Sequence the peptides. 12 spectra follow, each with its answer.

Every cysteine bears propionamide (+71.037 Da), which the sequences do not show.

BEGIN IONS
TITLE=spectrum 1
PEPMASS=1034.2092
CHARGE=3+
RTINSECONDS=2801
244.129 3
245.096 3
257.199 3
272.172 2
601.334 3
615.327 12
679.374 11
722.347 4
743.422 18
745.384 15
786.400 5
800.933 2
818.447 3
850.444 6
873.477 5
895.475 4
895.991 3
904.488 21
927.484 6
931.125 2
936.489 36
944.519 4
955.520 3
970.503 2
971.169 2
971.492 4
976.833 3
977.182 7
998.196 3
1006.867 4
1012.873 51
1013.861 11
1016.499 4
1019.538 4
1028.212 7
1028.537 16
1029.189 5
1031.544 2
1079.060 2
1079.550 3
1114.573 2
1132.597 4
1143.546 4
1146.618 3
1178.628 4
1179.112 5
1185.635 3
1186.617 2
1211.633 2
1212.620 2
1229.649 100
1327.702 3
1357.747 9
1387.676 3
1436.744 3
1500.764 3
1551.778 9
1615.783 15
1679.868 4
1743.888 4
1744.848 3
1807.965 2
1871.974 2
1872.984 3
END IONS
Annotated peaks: 244.13: internal DK, 245.10: internal PM(ox), 257.20: internal KK, 272.17: y2, 601.33: internal PFIDK, 615.33: y12^2, 679.37: y13^2, 743.42: y14^2, 745.38: y7, 800.93: y15^2, 873.48: y8, 927.48: y9-17, 936.49: b17^2, 944.52: y9, 1012.87: prec-64^3, 1028.21: prec-18^3, 1028.54: prec-17^3, 1031.54: y10, 1079.06: b20^2, 1079.55: b11-64, 1114.57: b21^2, 1132.60: y11, 1143.55: b11, 1178.63: b22^2, 1211.63: y12-18, 1212.62: y12-17, 1229.65: y12, 1357.75: y13, 1387.68: b13, 1500.76: b14, 1551.78: b15-64, 1615.78: b15, 1679.87: b16-64, 1743.89: b16, 1807.97: b17-64, 1871.97: b17, 1872.98: b17 M+1
Best match: ATPM(ox)PSRPSTTPFIDKKPTSAKPSSTTPR (0.90)
Formula: C134H222N38O44S
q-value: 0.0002
Taxon: Homo sapiens

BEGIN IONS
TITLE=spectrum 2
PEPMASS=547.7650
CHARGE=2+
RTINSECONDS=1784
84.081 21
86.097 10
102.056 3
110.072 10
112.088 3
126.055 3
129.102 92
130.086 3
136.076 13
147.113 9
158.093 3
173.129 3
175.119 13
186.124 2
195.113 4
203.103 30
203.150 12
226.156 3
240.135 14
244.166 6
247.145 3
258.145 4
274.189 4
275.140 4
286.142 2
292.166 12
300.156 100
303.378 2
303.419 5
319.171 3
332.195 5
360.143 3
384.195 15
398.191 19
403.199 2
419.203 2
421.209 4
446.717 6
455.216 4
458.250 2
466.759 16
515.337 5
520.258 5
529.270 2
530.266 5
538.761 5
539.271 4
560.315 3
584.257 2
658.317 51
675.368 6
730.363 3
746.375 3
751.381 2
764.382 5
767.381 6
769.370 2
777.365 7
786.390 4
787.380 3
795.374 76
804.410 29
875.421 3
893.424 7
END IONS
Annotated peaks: 86.10: Imm-L/I, 102.06: Imm-E, 110.07: Imm-H, 112.09: Imm-R-17, 173.13: a2, 195.11: internal PP, 203.10: y2, 300.16: y3, 398.19: b7^2, 419.20: y4-18, 446.72: b8^2, 538.76: prec-18^2, 658.32: b6, 767.38: a7, 777.37: b7-18, 795.37: b7
Best match: SIRGEDHPPS (0.85)
Formula: C45H71N15O17
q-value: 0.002
Taxon: Homo sapiens

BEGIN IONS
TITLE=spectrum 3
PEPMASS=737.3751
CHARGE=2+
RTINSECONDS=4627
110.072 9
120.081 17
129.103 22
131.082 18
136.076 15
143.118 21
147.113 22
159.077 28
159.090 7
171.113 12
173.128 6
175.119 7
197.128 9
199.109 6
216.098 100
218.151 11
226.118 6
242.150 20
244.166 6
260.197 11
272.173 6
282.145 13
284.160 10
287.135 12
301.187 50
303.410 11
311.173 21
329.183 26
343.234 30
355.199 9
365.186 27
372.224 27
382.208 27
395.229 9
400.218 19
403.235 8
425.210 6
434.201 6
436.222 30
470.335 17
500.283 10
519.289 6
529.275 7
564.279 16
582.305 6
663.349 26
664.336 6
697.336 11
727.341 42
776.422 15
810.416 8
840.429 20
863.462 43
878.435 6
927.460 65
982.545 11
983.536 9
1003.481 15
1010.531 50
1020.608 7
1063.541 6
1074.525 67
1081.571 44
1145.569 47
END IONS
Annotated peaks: 120.08: Imm-F, 129.10: y1-18, 131.08: a2, 136.08: Imm-Y, 143.12: internal GL-28, 147.11: y1, 159.08: b2, 171.11: internal GL, 216.10: b3, 218.15: y2, 242.15: internal AGL, 301.19: a4, 311.17: b4-18, 329.18: b4, 365.19: y3, 372.22: a5, 382.21: b5-18, 400.22: b5, 436.22: y4, 500.28: y5-64, 529.28: b6-18, 564.28: y5, 663.35: y6-64, 727.34: y6, 840.43: y7, 863.46: y8-64, 927.46: y8, 1010.53: y9-64, 1074.53: y9, 1081.57: y10-64, 1145.57: y10
Best match: SAGLAFSLYQAM(ox)AK (0.99)
Formula: C66H104N16O20S
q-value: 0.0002
Taxon: Homo sapiens

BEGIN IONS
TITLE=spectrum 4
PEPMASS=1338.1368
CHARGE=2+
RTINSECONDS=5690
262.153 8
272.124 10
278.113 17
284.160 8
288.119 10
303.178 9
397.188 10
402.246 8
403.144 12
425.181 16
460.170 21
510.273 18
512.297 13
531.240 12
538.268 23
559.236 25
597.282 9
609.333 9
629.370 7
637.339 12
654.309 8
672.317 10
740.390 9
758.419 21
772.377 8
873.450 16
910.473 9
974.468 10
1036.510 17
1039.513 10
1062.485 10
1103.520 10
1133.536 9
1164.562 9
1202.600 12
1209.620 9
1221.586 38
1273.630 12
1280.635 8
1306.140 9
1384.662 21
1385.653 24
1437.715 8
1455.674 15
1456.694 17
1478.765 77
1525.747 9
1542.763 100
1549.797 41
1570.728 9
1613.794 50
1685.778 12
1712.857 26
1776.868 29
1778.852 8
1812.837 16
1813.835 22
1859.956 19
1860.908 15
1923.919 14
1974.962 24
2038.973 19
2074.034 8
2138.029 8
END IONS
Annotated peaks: 262.15: y2, 278.11: b3, 397.19: a4, 425.18: b4, 510.27: a5, 512.30: y4, 538.27: b5, 637.34: b6, 910.47: y8-64, 974.47: y8, 1062.49: b9, 1103.52: y9, 1133.54: b10, 1202.60: y10, 1209.62: y11-64, 1273.63: y11, 1384.66: b13-18, 1385.65: b13-18 M+1, 1455.67: b14-18, 1478.77: y14-64, 1525.75: y14-17, 1542.76: y14, 1549.80: y15-64, 1613.79: y15, 1712.86: y16-64, 1776.87: y16, 1923.92: y17, 1974.96: y18-64, 2038.97: y18, 2074.03: y19-64, 2138.03: y19
Best match: GGYFLVDFYAPTAAVESM(ox)VEHLSR (0.90)
Formula: C122H179N29O37S
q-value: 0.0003
Taxon: Homo sapiens

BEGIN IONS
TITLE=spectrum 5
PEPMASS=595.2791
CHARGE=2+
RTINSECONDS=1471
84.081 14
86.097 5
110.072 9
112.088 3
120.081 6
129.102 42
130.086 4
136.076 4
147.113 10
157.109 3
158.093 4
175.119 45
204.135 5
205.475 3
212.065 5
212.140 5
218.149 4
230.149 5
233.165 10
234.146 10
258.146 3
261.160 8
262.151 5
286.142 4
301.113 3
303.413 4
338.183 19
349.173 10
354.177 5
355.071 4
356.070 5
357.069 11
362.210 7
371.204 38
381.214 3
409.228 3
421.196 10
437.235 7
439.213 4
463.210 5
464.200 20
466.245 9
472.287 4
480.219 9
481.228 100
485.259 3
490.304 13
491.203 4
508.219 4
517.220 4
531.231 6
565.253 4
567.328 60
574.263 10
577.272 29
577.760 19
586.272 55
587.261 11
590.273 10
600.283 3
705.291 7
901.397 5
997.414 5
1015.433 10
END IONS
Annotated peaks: 112.09: Imm-R-17, 157.11: y1-18, 158.09: y1-17, 175.12: y1, 485.26: b4, 508.22: b8^2, 517.22: y8^2, 586.27: prec-18^2, 590.27: y4, 600.28: b5, 705.29: y5, 997.41: b8-18, 1015.43: b8
Best match: RRGDDWNDR (0.90)
Formula: C47H72N20O17
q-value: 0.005
Taxon: Homo sapiens

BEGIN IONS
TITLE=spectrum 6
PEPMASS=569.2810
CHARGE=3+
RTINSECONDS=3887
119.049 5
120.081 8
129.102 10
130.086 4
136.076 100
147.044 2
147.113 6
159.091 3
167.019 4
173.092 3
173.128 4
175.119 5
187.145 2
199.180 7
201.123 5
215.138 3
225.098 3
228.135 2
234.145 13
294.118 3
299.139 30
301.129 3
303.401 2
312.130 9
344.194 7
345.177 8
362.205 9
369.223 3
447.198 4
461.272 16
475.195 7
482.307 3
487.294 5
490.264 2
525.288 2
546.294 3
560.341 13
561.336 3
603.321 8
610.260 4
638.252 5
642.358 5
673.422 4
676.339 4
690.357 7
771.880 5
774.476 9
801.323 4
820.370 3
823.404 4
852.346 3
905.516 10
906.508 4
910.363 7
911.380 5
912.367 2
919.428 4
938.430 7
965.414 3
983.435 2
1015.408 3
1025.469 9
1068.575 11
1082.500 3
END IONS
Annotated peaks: 129.10: y1-18, 130.09: y1-17, 136.08: Imm-Y, 147.11: y1, 173.09: y3-17^2, 187.15: internal TL-28, 215.14: internal TL, 225.10: internal SH, 228.14: internal VQ, 234.15: y2, 294.12: internal SSH-18, 299.14: a2, 301.13: internal HY, 312.13: internal SSH, 344.19: y3-18, 345.18: y3-17, 362.21: y3, 461.27: y4, 475.20: internal YSSH, 560.34: y5, 603.32: y10^2, 610.26: a5, 638.25: b5, 673.42: y6, 690.36: y12^2, 771.88: y13^2, 774.48: y7, 801.32: b6, 905.52: y8, 1015.41: b8-18, 1068.58: y9
Best match: YYSSHYMTLVVQSK (0.99)
Formula: C78H116N18O23S
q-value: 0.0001
Taxon: Homo sapiens

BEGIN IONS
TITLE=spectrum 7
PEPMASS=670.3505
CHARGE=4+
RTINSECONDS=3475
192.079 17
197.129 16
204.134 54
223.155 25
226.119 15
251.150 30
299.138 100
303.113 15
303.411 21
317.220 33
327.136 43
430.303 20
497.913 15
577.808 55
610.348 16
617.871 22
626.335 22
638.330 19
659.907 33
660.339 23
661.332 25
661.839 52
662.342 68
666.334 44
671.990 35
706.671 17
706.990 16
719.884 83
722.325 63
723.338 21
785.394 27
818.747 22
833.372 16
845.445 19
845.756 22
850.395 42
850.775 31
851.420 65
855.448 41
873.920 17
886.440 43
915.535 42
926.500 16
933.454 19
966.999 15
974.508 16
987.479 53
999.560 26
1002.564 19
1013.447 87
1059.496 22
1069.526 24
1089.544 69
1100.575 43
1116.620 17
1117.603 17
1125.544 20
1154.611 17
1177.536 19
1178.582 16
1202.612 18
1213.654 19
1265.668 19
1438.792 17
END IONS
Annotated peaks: 204.13: y2, 317.22: y3, 430.30: y4, 497.91: b14^3, 610.35: b6, 785.39: y15^2, 850.78: y24^3, 873.92: b17-17^2, 915.54: y8, 1002.56: y9, 1059.50: b20-18^2, 1116.62: y10, 1178.58: b11-18
Best match: KPVGEVHSQFSTGHANSPCTIIIGK (0.90)
Formula: C117H188N34O36S
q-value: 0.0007
Taxon: Homo sapiens

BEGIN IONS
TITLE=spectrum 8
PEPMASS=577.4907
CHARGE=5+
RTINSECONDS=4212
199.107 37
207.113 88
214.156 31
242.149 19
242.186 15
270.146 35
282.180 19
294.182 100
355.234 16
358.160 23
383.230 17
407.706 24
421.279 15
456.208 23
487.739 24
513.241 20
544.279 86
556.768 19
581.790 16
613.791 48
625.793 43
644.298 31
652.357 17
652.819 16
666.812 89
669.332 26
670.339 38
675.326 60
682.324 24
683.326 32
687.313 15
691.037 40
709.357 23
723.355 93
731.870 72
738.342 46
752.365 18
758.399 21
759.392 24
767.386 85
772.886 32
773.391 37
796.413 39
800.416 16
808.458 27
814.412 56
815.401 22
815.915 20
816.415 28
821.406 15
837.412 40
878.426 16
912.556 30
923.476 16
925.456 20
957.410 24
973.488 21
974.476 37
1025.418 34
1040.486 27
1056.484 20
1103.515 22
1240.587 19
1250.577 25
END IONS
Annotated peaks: 421.28: internal PPLL, 513.24: y4-17, 556.77: y10^2, 581.79: y11-64^2, 613.79: y11^2, 666.81: b11^2, 669.33: b17^3, 670.34: y12^2, 723.36: b12^2, 772.89: b13^2, 773.39: b13^2 M+1, 821.41: y7, 878.43: y8, 1025.42: b8
Best match: M(ox)HEQQFAHPPLLVLNSFGPHGM(ox)HVK (0.90)
Formula: C130H195N37O34S2
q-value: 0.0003
Taxon: Homo sapiens

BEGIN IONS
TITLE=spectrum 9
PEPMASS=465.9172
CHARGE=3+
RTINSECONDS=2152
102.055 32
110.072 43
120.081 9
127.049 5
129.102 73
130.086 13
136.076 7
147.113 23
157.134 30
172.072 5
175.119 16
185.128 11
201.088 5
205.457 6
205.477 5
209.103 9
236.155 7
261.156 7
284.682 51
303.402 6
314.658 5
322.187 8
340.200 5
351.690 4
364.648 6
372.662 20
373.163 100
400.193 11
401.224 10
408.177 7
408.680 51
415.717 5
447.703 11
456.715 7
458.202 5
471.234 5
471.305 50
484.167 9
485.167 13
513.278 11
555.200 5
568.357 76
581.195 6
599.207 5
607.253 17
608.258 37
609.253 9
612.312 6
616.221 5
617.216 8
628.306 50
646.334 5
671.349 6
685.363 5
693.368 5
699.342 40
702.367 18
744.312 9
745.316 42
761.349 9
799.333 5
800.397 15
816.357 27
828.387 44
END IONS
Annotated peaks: 102.06: Imm-E, 175.12: y1, 236.16: y4^2, 284.68: y5^2, 314.66: b5^2, 340.20: y6-18^2, 400.19: b3, 471.31: y4, 513.28: b4, 568.36: y5, 628.31: b5, 671.35: a6, 699.34: b6, 828.39: b7
Best match: RNEIDAEPPAKR (0.99)
Formula: C58H98N20O20
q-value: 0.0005
Taxon: Homo sapiens

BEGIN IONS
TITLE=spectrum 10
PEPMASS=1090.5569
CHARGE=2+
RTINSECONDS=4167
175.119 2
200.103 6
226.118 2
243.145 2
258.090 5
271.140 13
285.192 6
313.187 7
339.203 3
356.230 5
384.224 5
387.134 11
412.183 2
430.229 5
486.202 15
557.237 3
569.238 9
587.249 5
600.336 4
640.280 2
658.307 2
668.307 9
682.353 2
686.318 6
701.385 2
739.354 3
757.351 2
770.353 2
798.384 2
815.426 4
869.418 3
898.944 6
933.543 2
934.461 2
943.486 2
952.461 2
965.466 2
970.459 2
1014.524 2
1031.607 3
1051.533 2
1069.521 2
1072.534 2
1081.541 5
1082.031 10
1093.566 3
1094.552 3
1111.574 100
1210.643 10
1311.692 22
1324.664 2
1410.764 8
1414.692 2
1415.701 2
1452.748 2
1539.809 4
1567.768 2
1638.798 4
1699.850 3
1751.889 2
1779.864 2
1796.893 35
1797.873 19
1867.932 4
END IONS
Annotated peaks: 175.12: y1, 412.18: b4-17, 933.54: y8, 1081.54: prec-18^2, 1082.03: prec-17^2, 1324.66: y11, 1452.75: y12, 1567.77: y13, 1638.80: y14, 1751.89: y15
Best match: QTQALADQFEDKTTSVLER (0.85)
Formula: C92H150N26O35
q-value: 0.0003
Taxon: Homo sapiens

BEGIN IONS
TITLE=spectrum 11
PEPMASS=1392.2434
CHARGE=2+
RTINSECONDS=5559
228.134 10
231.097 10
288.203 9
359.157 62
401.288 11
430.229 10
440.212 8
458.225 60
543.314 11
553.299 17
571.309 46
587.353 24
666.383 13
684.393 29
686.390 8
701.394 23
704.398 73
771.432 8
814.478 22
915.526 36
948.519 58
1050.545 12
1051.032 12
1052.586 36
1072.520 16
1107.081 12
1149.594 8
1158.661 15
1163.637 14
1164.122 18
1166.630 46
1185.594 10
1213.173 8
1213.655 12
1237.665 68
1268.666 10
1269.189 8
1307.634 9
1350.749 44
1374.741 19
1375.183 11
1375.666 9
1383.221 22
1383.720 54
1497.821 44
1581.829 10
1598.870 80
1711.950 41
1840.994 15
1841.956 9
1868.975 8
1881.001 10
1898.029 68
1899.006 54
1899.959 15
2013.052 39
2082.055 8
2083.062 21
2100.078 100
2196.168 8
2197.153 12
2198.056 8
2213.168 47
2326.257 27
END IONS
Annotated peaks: 228.13: internal QV, 231.10: b2, 288.20: y2, 359.16: b3, 401.29: y3, 430.23: a4, 440.21: b4-18, 458.23: b4, 543.31: a5, 553.30: b5-18, 571.31: b5, 587.35: y5, 666.38: b6-18, 684.39: b6, 701.39: y6, 771.43: b7, 814.48: y7, 915.53: y8, 1050.55: y19^2, 1052.59: y9, 1072.52: b10, 1107.08: y20^2, 1149.59: y10-17, 1163.64: y21^2, 1166.63: y10, 1185.59: b11, 1213.17: y22^2, 1237.67: y11, 1268.67: y23-17^2, 1350.75: y12, 1383.22: prec-18^2, 1383.72: prec-17^2, 1497.82: y13, 1581.83: y14-17, 1598.87: y14, 1711.95: y15, 1840.99: y16, 1881.00: y17-17, 1898.03: y17, 2013.05: y18, 2082.06: y19-18, 2083.06: b19, 2100.08: y19, 2213.17: y20, 2326.26: y21
Best match: TEQVLLSDGEITFLANHTLNGEILR (0.99)
Formula: C122H199N33O41
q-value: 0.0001
Taxon: Homo sapiens

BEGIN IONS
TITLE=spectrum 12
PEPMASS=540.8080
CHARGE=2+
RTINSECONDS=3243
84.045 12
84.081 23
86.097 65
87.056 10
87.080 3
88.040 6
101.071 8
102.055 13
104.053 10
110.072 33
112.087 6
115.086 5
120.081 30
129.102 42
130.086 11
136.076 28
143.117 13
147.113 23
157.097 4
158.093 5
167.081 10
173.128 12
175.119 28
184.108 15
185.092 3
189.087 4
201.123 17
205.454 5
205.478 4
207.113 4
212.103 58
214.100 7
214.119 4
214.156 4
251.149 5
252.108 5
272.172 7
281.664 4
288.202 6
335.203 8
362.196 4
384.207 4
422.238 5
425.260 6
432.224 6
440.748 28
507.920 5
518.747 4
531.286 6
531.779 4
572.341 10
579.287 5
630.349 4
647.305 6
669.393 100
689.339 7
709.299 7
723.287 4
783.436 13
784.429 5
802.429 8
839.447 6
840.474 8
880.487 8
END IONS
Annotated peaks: 84.08: Imm-K-17, 86.10: Imm-L/I, 87.06: Imm-N, 129.10: y1-18, 130.09: y1-17, 147.11: y1, 173.13: a2, 201.12: b2, 335.20: y6^2, 422.24: internal PPNL, 440.75: y8^2, 572.34: y5, 669.39: y6, 783.44: y7, 880.49: y8
Best match: LSPNPPNLTK (0.99)
Formula: C48H81N13O15
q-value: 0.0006
Taxon: Homo sapiens

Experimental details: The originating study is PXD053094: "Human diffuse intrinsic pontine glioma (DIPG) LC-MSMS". Sample species: Homo sapiens. The sample: material: anti-Flag immunoprecipitate from whole-cell lysate; extract: Flag affinity pull-down, SDS-PAGE gel bands. Digestion protease: trypsin. Instrument and fragmentation method: Q Exactive HF, HCD.